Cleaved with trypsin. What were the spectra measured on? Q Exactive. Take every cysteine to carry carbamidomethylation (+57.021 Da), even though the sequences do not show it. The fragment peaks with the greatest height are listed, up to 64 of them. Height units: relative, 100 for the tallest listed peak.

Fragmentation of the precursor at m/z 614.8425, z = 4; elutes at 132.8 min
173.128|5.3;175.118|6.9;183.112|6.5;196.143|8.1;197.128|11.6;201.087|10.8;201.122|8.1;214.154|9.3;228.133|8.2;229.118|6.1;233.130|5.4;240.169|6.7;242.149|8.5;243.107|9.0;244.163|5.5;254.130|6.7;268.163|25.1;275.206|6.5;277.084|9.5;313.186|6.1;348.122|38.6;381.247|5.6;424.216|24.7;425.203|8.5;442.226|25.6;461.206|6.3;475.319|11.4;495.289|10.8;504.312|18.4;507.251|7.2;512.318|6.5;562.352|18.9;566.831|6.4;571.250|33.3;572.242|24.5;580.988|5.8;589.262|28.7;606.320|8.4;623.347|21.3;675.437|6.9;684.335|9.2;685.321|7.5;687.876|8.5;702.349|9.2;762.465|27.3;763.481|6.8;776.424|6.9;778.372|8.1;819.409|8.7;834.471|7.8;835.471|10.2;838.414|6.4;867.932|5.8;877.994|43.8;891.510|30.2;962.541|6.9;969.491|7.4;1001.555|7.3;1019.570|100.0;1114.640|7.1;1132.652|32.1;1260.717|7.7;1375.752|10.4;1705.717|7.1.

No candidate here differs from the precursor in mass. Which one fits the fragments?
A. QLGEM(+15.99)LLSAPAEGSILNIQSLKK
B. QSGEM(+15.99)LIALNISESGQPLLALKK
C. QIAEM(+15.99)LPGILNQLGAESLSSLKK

Answer: C
b and y ions that find a matching peak: 3 for A, 1 for B and 19 for C.

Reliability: very high
Peak annotations: 275.206 -> y2; 475.319 -> y4; 562.352 -> y5; 675.437 -> y6; 762.465 -> y7; 891.510 -> y8; 962.541 -> y9; 1019.570 -> y10; 1132.652 -> y11; 566.831 -> y11++; 1260.717 -> y12; 687.876 -> y13++; 877.994 -> y17++; 242.149 -> b2; 313.186 -> b3; 442.226 -> b4; 589.262 -> b5; 702.349 -> b6; 969.491 -> b9; 1001.555 -> y10-H2O; 1114.640 -> y11-H2O; 424.216 -> b4-H2O; 425.203 -> b4-NH3; 571.250 -> b5-H2O; 572.242 -> b5-NH3; 684.335 -> b6-H2O; 685.321 -> b6-NH3; 838.414 -> b8-H2O; 214.154 -> a2; 173.128 -> internal SL-CO; 183.112 -> internal SL-H2O; 201.087 -> internal AE; 201.122 -> internal SL; 228.133 -> internal LN; 243.107 -> internal NQ; 268.163 -> internal LPG; 277.084 -> internal EM(+15.99); 348.122 -> internal AEM(+15.99); 381.247 -> internal LPGI; 461.206 -> internal IAEM(+15.99); 495.289 -> internal PGILN; 623.347 -> internal PGILNQ